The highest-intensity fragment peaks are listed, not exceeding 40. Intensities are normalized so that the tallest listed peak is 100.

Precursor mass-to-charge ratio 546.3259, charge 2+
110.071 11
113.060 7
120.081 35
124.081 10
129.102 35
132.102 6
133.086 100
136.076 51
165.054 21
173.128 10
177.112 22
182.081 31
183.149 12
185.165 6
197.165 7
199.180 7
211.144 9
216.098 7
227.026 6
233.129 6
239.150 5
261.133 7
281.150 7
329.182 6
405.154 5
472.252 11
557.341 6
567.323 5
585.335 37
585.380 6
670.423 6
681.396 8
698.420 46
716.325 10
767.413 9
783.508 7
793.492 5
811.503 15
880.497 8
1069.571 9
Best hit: KQSQILLVY (very strong, 99%)
Modified residues: none | Monoisotopic mass: 1090.6386 Da | Mass error: -1.3 ppm | Bond coverage: 5 of 8 | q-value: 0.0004 | From protein: Methionyl-tRNA formyltransferase, mitochondrial (MTFMT, Q96DP5) | Protein positions: 315-323
Identified fragments:
110.071 11 ?
113.060 7 ?
120.081 35 ?
124.081 10 ?
129.102 35 ?
132.102 6 ?
133.086 100 ?
136.076 51 immonium Y
165.054 21 ?
173.128 10 ?
177.112 22 ?
182.081 31 y1
183.149 12 ?
185.165 6 ?
197.165 7 ?
199.180 7 ?
211.144 9 ?
216.098 7 ?
227.026 6 ?
233.129 6 ?
239.150 5 b2-18
261.133 7 ?
281.150 7 y2
329.182 6 SQI internal
405.154 5 ?
472.252 11 b4
557.341 6 a5
567.323 5 b5-18
585.335 37 b5
585.380 6 ?
670.423 6 a6
681.396 8 b6-17
698.420 46 b6
716.325 10 ?
767.413 9 ?
783.508 7 a7
793.492 5 b7-18
811.503 15 b7
880.497 8 ?
1069.571 9 ?

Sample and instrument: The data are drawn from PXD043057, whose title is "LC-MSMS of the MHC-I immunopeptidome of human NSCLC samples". The sample was prepared from Homo sapiens. Sample details: material: lung tumor tissue; clinical group: non-small cell lung carcinoma; extract: MHC class I immunoprecipitation (W6/32), eluted peptides. Keep in mind that nobody digested this sample with a protease before measuring it. Instrument used: orbitrap.